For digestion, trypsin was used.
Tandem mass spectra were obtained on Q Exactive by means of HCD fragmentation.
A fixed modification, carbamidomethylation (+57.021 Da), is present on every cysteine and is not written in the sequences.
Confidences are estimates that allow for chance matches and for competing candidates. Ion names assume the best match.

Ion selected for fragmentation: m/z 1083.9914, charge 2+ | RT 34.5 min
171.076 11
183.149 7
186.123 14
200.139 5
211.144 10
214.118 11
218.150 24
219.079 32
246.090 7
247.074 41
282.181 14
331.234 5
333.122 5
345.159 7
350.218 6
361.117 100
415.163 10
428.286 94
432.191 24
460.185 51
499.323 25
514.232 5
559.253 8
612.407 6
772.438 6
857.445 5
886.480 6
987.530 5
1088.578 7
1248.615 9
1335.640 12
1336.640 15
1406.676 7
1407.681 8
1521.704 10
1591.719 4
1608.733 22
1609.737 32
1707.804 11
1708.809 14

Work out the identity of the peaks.
m/z 218.150: y2 +AK
m/z 331.234: y3 +L
m/z 428.286: y4 +P
m/z 499.323: y5 +A
m/z 612.407: y6 +L
m/z 772.438: y7 +C
m/z 886.480: y8 +N
m/z 987.530: y9 +T
m/z 1088.578: y10 +T
m/z 1248.615: y11 +C
m/z 1335.640: y12 +S
m/z 1406.676: y13 +A
m/z 1521.704: y14 +N[Deamidated]
m/z 1608.733: y15 +S
m/z 1707.804: y16 +V
m/z 247.074: b2 +DM
m/z 361.117: b3 +N
m/z 460.185: b4 +V
m/z 559.253: b5 +V
m/z 200.139: y2-H2O
m/z 1591.719: y15-NH3
m/z 219.079: a2
m/z 333.122: a3
m/z 432.191: a4
m/z 183.149: PL-CO internal
m/z 186.123: NV-CO internal
m/z 211.144: PL internal
m/z 214.118: NV internal
m/z 246.090: MN internal
m/z 282.181: LAP internal
m/z 345.159: MNV internal
m/z 1336.640: y12 M+1
m/z 1407.681: y13 M+1
m/z 1609.737: y15 M+1
m/z 1708.809: y16 M+1

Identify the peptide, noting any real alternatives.
DMNVVSN[Deamidated]ASCTTNCLAPLAK (98%)